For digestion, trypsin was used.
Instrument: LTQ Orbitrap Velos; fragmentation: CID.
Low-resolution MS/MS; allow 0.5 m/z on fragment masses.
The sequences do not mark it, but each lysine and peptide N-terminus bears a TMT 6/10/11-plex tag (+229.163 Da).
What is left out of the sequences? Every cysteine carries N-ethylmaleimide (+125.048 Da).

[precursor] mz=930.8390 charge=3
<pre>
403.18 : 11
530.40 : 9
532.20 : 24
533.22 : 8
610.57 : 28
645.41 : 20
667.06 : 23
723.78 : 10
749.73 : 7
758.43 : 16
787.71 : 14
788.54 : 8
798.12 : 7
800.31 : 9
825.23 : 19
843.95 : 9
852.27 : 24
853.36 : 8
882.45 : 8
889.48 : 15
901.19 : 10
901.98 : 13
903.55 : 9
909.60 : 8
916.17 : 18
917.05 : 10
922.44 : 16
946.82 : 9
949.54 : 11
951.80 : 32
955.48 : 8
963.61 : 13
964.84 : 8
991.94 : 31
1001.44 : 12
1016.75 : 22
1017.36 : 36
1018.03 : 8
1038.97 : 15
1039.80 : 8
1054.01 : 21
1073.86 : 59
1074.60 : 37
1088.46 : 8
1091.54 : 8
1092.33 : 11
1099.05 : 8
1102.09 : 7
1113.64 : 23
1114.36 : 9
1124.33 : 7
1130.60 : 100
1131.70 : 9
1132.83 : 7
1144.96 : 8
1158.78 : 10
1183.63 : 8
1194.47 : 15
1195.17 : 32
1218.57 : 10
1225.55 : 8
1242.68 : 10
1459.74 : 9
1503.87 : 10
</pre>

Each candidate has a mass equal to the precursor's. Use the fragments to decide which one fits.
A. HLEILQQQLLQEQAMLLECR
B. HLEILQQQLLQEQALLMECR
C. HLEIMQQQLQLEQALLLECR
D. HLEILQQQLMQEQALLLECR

A, sequence HLEILQQQLLQEQAMLLECR. How many b and y ions match? 19 for A, 15 for B, 10 for C and 12 for D.

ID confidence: 0.99
Ions assigned: 403.18: y2 +CR, 532.20: y3 +E, 645.41: y4 +L, 758.43: y5 +L, 889.48: y6 +M, 1088.46: y8 +QA, 963.61: b6, 610.57: b8^2 +QQ, 667.06: b9^2 +L, 723.78: b10^2 +L, 787.71: b11^2 +Q, 852.27: b12^2 +E, 916.17: b13^2 +Q, 951.80: b14^2 +A, 1017.36: b15^2 +M, 1073.86: b16^2 +L, 1130.60: b17^2 +L, 1074.60: b7-17, 1091.54: y17^2 or b7, 533.22: y3 iso1